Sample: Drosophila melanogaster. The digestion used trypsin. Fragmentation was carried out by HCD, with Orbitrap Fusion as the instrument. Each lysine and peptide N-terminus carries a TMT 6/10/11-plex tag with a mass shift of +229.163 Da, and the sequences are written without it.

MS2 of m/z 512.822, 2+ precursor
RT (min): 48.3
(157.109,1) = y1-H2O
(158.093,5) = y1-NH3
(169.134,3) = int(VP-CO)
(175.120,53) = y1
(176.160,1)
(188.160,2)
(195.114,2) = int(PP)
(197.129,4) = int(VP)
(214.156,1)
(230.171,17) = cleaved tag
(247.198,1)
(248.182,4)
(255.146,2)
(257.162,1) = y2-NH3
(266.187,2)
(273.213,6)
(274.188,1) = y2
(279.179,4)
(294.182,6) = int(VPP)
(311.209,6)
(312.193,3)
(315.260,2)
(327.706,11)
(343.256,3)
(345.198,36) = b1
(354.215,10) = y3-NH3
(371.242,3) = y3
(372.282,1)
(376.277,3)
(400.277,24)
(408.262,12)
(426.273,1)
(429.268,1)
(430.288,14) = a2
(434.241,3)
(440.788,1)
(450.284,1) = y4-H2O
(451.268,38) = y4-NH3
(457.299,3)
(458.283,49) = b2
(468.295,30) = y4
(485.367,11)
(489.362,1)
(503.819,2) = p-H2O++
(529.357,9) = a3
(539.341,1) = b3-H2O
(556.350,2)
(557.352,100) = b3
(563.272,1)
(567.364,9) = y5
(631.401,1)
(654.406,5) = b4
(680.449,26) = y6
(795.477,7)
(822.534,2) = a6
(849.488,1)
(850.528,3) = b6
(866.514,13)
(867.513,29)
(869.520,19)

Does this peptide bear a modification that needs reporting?
Negative.

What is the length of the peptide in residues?
A total of 7 residues.

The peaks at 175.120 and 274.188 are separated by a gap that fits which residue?
That is a gap of 99.068, so it matches valine (V) (residue mass 99.068).

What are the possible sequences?
DIVPPVR
Match confidence: very strong

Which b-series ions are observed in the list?
b1, b2, b3, b4 and b6.

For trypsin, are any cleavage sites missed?
Zero.

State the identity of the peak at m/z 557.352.
The peak at m/z 557.352 is b3: the first 3 residues (DIV), charge 1+.

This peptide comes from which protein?
Blistery, isoform A (by, Q9VHC3), residues 559 to 565; it is shared, with other genes numbering 1.